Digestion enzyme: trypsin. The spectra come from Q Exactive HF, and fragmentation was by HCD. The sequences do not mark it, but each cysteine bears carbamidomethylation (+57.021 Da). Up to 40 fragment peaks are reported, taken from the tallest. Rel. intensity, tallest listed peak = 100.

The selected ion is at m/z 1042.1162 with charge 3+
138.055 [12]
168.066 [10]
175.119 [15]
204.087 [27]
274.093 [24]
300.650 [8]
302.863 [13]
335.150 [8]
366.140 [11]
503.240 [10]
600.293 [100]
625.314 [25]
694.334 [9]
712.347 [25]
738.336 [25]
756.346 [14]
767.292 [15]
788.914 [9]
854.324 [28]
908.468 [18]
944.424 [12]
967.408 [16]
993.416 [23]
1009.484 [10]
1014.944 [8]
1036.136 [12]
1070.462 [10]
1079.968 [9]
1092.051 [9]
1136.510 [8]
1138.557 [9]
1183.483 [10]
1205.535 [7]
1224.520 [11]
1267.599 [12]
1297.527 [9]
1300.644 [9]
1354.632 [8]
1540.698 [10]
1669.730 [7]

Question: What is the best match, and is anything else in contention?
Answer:
- CHTLLSPVTEESGEEGTNSEISS(ph)PPACR (confidence 0.98)

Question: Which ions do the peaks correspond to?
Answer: 175.119 -> y1, 300.650 -> y5²⁺, 335.150 -> y2, 503.240 -> y4, 600.293 -> y5, 625.314 -> b5, 694.334 -> b6-H2O, 712.347 -> b6, 756.346 -> y7-H3PO4, 767.292 -> y6, 854.324 -> y7, 908.468 -> b8, 967.408 -> y8, 1014.944 -> b19²⁺, 1070.462 -> b20-H2O²⁺, 1138.557 -> b10, 1183.483 -> y10, 1267.599 -> b11, 1297.527 -> y11, 1354.632 -> b12, 1540.698 -> b14, 1669.730 -> b15

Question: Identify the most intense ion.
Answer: m/z 600.293 is due to y5, that is, the last 5 residues (PPACR), charge 1+.

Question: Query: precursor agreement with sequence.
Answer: That is an error of +3.4 ppm, since the calculated m/z is 1042.1127.